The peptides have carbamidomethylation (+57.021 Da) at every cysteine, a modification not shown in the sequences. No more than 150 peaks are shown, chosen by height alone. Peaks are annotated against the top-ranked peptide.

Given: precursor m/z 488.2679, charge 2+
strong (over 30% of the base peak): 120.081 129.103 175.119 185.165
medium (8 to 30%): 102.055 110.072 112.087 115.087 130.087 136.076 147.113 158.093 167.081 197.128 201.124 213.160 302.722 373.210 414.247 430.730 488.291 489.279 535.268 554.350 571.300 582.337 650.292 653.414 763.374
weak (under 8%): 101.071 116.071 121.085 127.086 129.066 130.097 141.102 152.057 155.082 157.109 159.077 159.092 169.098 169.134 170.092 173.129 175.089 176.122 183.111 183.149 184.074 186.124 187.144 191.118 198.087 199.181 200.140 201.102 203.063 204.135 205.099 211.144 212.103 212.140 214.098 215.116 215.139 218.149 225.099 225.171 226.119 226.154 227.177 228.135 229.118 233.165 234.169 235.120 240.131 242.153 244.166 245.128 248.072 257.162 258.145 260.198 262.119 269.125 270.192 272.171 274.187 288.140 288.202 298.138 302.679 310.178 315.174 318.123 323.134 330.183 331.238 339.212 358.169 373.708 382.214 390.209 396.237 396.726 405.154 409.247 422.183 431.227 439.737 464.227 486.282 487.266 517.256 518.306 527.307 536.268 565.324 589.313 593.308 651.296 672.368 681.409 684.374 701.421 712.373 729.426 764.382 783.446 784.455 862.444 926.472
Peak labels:
y1 +R	175.119
y3 +SC	422.183
y4 +L	535.268
y5 +D	650.292
y6 +I	763.374
y7 +V	862.444
b2 +LV	213.160
b5 +IDL	554.350
y1-H2O	157.109
y1-NH3	158.093
y2-NH3	318.123
y3-NH3	405.154
y4-H2O	517.256
a2	185.165
imm(R-NH3)	112.087
y1 13C	176.122
y4 13C	536.268
y5 13C	651.296
y6 13C	764.382
Proposed sequence: LVIDLSCR (0.99)
Chemical formula: C41H74N12O13S
Calculated mass: 974.5219 Da
Mass error: -0.7 ppm
Explained intensity: 32%
Backbone bonds with an ion: 6 of 7
Source protein: 1-(5-phosphoribosyl)-5-[(5-phosphoribosylamino)methylideneamino] imidazole-4-carboxamide isomerase (his-7, Q7RXQ8)
Organism: Neurospora crassa
Neutral mass: 974.521 Da
Residues the ladder does not order: S6-C7

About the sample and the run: Derived from Neurospora crassa. The enzyme used for digestion was trypsin. Acquired on Q Exactive.